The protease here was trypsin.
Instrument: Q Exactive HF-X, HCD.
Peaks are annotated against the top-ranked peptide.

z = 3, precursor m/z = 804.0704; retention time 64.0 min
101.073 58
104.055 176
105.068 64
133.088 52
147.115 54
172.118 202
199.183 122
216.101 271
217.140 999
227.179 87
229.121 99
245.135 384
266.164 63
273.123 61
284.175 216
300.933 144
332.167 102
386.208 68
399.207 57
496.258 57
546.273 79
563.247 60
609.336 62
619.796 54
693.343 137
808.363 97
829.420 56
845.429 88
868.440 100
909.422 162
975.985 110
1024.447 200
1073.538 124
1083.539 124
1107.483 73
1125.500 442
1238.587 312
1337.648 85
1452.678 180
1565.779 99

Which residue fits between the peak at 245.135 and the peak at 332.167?
The interval measures 87.032 and matches serine (S), residue mass 87.032.

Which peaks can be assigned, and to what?
101.07 -> imm(Q); 104.06 -> imm(M); 147.12 -> y(1); 199.18 -> internal-LI-CO; 216.10 -> internal-SQ; 217.14 -> a(2); 227.18 -> internal-LI; 229.12 -> internal-ID; 245.14 -> b(2); 266.16 -> y(2)-H2O; 273.12 -> internal-SQG; 284.18 -> y(2); 332.17 -> b(3); 386.21 -> internal-SQGL; 399.21 -> y(3); 546.27 -> y(4); 563.25 -> y(9)++; 619.80 -> y(10)++; 693.34 -> y(5); 808.36 -> y(6); 845.43 -> b(8); 868.44 -> y(15)++; 909.42 -> y(7); 975.99 -> y(17)++; 1024.45 -> y(8); 1073.54 -> b(10); 1083.54 -> y(19)++; 1107.48 -> y(9)-H2O; 1125.50 -> y(9); 1238.59 -> y(10); 1337.65 -> y(11); 1452.68 -> y(12); 1565.78 -> y(13)

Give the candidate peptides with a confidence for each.
MLSQSQGLIDVLTDTDFFDHK
Estimated confidence: near certain

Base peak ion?
m/z 217.140 corresponds to a(2), i.e. the first 2 residues (ML), charge 1+, minus CO.

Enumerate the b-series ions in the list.
b2, b3, b8 and b10.